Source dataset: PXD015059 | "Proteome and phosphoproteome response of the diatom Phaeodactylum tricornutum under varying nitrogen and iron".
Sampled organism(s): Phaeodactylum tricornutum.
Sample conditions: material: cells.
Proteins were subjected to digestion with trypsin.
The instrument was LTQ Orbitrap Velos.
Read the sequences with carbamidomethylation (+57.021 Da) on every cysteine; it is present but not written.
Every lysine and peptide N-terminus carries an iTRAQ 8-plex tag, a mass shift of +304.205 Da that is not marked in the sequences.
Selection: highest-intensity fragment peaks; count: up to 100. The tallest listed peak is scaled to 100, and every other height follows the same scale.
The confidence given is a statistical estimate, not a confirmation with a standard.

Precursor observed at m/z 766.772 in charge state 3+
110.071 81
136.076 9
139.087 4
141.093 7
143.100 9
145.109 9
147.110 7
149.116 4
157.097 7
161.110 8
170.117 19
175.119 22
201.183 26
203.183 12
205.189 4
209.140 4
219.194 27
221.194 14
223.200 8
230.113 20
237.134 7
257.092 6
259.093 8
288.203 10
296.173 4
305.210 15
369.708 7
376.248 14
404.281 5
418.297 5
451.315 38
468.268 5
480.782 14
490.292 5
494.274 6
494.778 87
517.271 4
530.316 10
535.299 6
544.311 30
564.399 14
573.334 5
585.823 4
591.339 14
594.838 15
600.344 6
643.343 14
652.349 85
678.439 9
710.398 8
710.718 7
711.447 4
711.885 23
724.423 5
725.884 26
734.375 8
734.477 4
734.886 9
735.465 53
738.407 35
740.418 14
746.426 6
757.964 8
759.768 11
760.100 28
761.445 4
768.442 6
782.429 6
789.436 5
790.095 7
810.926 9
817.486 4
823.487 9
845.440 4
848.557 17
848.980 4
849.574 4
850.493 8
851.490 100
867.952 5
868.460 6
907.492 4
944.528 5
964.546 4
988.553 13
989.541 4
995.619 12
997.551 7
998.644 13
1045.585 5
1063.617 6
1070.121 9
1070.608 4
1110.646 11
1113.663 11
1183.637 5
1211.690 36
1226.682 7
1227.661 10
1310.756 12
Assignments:
mz,ion
451.315,y1 +K
564.399,y2 +L
678.439,y3 +N
735.465,y4 +G
848.557,y5 +I
995.619,y6 +F
1110.646,y7 +D
1211.690,y8 +T
1310.756,y9 +V
724.423,y10^2 +H
376.248,b1 +A
490.292,b2 +N
591.339,b3 +T
738.407,b4 +F
851.490,b5 +L
988.553,b6 +H
494.778,b6^2
544.311,b7^2 +V
594.838,b8^2 +T
652.349,b9^2 +D
725.884,b10^2 +F
782.429,b11^2 +I
810.926,b12^2 +G
867.952,b13^2 +N
573.334,b3-18
1070.608,b7-17
535.299,b7-18^2
585.823,b8-18^2
643.343,b9-18^2
209.140,internal HV-28
237.134,internal HV
110.071,imm. H
305.210,whole tag
868.460,b13^2 13C
Interpretation: ANTFLHVTDFIGNLK (secure)
Molecular formula: C92[13C]14H168N26[15N]2O28 | Theoretical neutral mass: 2297.2993 Da | Matched intensity: 58% | Backbone bonds with an ion: 14 of 14 | Protein match: Ribosomal protein S11 (rps11, A0A6G7IW62) | Protein's organism: Phaeodactylum tricornutum | Measured neutral mass: 2297.294 Da | Residues whose order the peaks leave open: none